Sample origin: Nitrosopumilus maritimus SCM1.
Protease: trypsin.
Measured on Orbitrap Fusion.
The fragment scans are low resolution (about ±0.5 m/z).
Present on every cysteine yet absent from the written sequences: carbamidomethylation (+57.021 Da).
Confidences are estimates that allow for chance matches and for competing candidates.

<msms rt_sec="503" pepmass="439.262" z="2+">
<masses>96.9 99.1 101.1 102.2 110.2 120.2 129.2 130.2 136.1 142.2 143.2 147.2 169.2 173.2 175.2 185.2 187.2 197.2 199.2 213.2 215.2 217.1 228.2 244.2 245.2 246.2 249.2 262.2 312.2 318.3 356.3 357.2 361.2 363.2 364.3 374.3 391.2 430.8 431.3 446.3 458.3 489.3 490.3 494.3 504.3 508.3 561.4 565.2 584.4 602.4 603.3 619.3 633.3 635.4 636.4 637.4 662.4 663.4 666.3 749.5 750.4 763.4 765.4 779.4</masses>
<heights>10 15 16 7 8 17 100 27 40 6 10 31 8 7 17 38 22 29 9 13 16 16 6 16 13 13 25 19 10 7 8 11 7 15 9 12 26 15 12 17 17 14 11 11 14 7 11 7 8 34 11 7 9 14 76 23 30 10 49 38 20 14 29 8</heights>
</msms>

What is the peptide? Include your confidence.
KIFDQVK
Match probability: 0.99

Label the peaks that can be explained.
101.1 [a1], 120.2 [imm F], 129.2 [y1-H2O], 147.2 [y1], 228.2 [y2-H2O], 356.3 [y3-H2O], 361.2 [a3], 374.3 [y3], 489.3 [y4], 504.3 [b4], 619.3 [y5-NH3], 636.4 [y5], 637.4 [y5 isotope], 749.5 [y6], 750.4 [y6 isotope]

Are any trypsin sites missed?
Count: 1. Location: after K1.